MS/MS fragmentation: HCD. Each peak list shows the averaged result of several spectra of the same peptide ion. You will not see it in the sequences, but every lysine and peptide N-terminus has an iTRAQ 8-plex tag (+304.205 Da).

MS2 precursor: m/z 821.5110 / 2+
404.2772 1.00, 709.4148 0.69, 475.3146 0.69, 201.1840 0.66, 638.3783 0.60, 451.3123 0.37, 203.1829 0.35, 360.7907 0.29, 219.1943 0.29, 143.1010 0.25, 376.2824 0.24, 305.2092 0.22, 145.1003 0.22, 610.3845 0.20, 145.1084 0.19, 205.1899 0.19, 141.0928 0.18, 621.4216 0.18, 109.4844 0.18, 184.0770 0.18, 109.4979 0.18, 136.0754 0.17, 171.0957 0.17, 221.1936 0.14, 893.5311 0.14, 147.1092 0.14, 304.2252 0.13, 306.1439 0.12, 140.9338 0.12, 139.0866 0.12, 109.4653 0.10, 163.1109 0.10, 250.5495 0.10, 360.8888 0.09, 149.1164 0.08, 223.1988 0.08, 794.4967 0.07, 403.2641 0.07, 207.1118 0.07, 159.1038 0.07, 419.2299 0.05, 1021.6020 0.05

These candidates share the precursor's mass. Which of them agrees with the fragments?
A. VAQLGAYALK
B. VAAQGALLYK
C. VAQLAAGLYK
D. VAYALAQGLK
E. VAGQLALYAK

VAYALAQGLK, listed as D.

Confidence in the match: 0.99
Explained peaks: [(451.3123, "y1"), (621.4216, "y3"), (404.2772, "b1"), (475.3146, "b2"), (638.3783, "b3"), (709.4148, "b4"), (893.5311, "b6"), (1021.6020, "b7"), (376.2824, "a1"), (610.3845, "a3"), (306.1439, "internal-AYA"), (419.2299, "internal-AYAL"), (136.0754, "imm(Y)"), (305.2092, "intact tag")]